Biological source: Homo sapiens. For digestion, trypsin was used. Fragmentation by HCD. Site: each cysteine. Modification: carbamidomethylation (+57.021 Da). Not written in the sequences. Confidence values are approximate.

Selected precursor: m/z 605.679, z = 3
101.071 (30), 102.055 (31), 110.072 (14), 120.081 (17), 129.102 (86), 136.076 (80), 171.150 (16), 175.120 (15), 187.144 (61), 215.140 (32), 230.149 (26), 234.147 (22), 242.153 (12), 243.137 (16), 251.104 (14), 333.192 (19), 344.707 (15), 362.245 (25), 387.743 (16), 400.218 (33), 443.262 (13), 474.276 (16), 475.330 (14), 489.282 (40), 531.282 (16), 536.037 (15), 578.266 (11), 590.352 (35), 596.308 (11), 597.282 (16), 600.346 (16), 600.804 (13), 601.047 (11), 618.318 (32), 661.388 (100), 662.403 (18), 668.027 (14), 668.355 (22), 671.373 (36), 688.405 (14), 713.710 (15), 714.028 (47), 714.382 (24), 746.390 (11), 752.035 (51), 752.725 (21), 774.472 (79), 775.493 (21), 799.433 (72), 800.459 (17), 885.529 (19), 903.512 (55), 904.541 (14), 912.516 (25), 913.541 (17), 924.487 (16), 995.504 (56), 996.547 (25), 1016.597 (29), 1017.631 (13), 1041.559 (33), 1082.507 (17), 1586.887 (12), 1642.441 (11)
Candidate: TKLQEAQLELADIKSK (confidence 0.99)
Molecular formula: C79H139N21O27; Intensity explained: 45%; Protein match: Protein phosphatase 1 regulatory subunit 12B (PPP1R12B, O60237); Position in protein: 898-913; Organism: Homo sapiens; Measured neutral mass: 1814.015 Da
Fragment assignments:
101.071 30 immonium Q
102.055 31 immonium E
110.072 14 unassigned
120.081 17 unassigned
129.102 86 y1-H2O
136.076 80 unassigned
171.150 16 unassigned
175.120 15 unassigned
187.144 61 unassigned
215.140 32 unassigned
230.149 26 b2
234.147 22 y2
242.153 12 unassigned
243.137 16 unassigned
251.104 14 unassigned
333.192 19 unassigned
344.707 15 unassigned
362.245 25 y3
387.743 16 y7(2+)
400.218 33 b7(2+)
443.262 13 y8-H2O(2+)
474.276 16 unassigned
475.330 14 y4
489.282 40 unassigned
531.282 16 unassigned
536.037 15 unassigned
578.266 11 unassigned
590.352 35 y5
596.308 11 unassigned
597.282 16 unassigned
600.346 16 b5
600.804 13 unassigned
601.047 11 unassigned
618.318 32 unassigned
661.388 100 y6
662.403 18 unassigned
668.027 14 unassigned
668.355 22 unassigned
671.373 36 b6
688.405 14 unassigned
713.710 15 unassigned
714.028 47 unassigned
714.382 24 unassigned
746.390 11 unassigned
752.035 51 unassigned
752.725 21 unassigned
774.472 79 y7
775.493 21 unassigned
799.433 72 b7
800.459 17 unassigned
885.529 19 unassigned
903.512 55 y8
904.541 14 unassigned
912.516 25 b8
913.541 17 unassigned
924.487 16 unassigned
995.504 56 unassigned
996.547 25 unassigned
1016.597 29 y9
1017.631 13 unassigned
1041.559 33 b9
1082.507 17 unassigned
1586.887 12 unassigned
1642.441 11 unassigned